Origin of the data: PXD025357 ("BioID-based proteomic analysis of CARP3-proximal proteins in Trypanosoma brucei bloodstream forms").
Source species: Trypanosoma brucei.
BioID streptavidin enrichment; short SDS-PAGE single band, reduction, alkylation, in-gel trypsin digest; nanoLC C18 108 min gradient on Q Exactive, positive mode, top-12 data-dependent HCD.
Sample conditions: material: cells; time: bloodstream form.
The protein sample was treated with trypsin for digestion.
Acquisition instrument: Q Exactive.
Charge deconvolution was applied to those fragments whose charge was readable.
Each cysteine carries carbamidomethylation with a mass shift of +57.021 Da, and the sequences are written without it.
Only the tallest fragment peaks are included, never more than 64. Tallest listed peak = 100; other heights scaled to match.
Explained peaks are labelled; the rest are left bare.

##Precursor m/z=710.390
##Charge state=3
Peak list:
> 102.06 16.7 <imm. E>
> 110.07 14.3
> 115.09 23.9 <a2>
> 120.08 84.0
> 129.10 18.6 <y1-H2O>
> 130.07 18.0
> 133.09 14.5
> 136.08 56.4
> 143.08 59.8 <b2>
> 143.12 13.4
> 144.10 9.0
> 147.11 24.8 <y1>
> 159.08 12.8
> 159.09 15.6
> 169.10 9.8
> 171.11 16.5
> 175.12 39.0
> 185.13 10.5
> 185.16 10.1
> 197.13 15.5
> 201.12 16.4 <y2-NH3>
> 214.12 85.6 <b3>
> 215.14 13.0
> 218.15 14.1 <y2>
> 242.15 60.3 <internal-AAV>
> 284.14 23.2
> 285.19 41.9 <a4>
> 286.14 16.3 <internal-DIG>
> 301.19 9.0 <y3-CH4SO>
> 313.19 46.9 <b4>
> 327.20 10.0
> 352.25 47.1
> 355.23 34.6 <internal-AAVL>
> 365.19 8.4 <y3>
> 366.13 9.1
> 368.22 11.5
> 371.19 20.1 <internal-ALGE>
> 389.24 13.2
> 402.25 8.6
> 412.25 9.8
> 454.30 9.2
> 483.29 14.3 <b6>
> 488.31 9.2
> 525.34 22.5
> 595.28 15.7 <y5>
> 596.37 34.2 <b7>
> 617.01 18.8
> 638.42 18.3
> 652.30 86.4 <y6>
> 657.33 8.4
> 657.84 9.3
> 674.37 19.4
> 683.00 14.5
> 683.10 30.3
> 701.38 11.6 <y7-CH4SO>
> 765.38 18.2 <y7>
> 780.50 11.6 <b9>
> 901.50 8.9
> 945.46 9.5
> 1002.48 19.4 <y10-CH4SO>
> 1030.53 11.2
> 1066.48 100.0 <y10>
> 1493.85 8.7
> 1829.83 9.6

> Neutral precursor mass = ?
2128.148 Da, obtained as 3 × (m/z − 1.00728).

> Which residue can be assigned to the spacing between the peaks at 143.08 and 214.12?
The gap is 71.04, which matches alanine (A), residue mass 71.04.

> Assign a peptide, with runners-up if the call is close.
1. AAAVLGIALVALGEDIGTEM(+15.99)AK (prob. 99%)